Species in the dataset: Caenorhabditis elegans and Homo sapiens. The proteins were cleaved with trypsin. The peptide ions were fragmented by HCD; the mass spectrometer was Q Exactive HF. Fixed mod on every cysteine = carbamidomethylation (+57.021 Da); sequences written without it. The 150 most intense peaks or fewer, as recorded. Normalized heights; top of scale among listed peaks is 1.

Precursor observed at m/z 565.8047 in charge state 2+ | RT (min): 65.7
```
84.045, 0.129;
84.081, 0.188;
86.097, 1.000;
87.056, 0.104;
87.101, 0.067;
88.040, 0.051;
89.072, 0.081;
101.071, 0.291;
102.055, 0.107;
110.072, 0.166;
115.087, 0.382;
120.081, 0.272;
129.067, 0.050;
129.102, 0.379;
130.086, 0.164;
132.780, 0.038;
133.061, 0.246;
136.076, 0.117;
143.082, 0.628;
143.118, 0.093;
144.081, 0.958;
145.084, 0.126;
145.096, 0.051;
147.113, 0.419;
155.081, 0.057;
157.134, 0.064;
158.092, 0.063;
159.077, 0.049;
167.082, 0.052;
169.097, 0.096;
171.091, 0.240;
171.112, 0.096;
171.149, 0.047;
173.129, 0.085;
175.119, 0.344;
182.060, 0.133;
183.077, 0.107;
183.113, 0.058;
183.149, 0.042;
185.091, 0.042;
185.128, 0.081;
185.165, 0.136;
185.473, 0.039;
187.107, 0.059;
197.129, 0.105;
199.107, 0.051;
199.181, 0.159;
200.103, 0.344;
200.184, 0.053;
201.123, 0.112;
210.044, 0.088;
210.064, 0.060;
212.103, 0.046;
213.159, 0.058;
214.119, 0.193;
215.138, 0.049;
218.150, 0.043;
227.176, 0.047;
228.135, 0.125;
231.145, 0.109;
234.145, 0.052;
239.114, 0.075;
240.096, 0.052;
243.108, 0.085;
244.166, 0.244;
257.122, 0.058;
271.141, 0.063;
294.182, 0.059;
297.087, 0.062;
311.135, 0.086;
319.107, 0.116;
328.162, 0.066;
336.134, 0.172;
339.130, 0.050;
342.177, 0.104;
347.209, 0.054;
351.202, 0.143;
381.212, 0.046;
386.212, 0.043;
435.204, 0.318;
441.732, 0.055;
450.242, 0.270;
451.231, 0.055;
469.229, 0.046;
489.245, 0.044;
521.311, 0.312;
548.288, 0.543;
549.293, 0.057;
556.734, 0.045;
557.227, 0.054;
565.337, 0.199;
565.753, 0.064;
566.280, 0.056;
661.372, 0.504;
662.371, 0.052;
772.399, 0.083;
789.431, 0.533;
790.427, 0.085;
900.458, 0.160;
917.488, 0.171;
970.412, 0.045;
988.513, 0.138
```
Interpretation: none found